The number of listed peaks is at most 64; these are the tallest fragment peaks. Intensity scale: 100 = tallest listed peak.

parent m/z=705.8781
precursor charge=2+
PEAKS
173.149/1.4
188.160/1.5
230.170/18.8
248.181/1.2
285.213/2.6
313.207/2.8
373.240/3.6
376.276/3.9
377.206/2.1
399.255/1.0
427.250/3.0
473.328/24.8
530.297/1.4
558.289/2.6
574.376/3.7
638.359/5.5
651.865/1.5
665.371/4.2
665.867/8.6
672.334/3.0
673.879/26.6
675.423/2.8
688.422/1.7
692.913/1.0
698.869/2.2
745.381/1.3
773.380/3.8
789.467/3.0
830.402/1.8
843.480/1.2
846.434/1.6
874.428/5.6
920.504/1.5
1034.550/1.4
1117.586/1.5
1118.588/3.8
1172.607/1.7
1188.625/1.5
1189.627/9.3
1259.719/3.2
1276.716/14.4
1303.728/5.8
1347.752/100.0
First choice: (tmt)-M(ox)NMNTTPK(tmt)
Match probability: 90%
Monoisotopic mass: 1409.7413 Da
Precursor error: +0.3 ppm
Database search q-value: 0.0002
Precursor neutral mass: 1409.742 Da
Order taken from the database: none
Peak labels:
mz,ion
376.276,y1 +K(tmt)
473.328,y2 +P
574.376,y3 +T
675.423,y4 +T
789.467,y5 +N
920.504,y6 +M
1034.550,y7 +N
377.206,b1 +(tmt)-M(ox)
427.250,b2-CH4SO
558.289,b3-CH4SO
672.334,b4-CH4SO
773.380,b5-CH4SO
874.428,b6-CH4SO
673.879,parent-CH4SO++
230.170,tag ion

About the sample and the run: The sample is from Staphylococcus aureus. Conditions of this sample: tmt mix: ticagrelor doses and temperatures (2D thermal proteome profiling). Digestion of the proteins employed trypsin. Spectra from Q Exactive.